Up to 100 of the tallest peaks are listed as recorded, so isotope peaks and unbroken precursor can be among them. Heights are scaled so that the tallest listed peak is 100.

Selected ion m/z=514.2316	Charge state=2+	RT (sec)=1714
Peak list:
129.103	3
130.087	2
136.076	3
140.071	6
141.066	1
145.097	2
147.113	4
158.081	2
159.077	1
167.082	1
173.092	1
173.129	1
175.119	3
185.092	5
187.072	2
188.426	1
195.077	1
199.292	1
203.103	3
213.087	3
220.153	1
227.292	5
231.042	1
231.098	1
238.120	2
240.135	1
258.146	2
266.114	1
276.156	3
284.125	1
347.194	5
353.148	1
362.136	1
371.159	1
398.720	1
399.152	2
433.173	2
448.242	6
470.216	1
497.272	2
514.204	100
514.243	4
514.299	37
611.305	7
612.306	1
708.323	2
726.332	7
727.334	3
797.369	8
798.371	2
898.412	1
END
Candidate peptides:
1. ETADYTAEK 99%
Chemical formula: C43H66N10O19 | Matched intensity: 30% | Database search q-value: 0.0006 | Measured neutral mass: 1026.449 Da | Order taken from the database: none
Fragment ions: {"129.103": "y1-H2O", "130.087": "y1-NH3", "136.076": "imm(Y)", "145.097": "internal TA-CO", "147.113": "y1", "159.077": "internal AD-CO", "173.092": "internal TA", "187.072": "internal AD", "203.103": "a2", "213.087": "b2-H2O", "231.098": "b2", "258.146": "y2-H2O", "276.156": "y2", "284.125": "b3-H2O", "347.194": "y3", "399.152": "b4-H2O", "448.242": "y4", "611.305": "y5", "612.306": "y5 M+1", "708.323": "y6-H2O", "726.332": "y6", "727.334": "y6 M+1", "797.369": "y7", "798.371": "y7 M+1", "898.412": "y8"}

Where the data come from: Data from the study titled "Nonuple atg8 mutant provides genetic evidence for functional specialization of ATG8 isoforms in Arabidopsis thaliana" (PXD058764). The sample was taken from Arabidopsis thaliana. Conditions of this sample: strain: Col-0; material: seedlings, 7-day-old; extract: streptavidin pull-down of biotinylated proteins, on-bead trypsin digest. The digest was prepared with trypsin. For these measurements the instrument was Orbitrap Exploris 480 and fragmentation was done by HCD.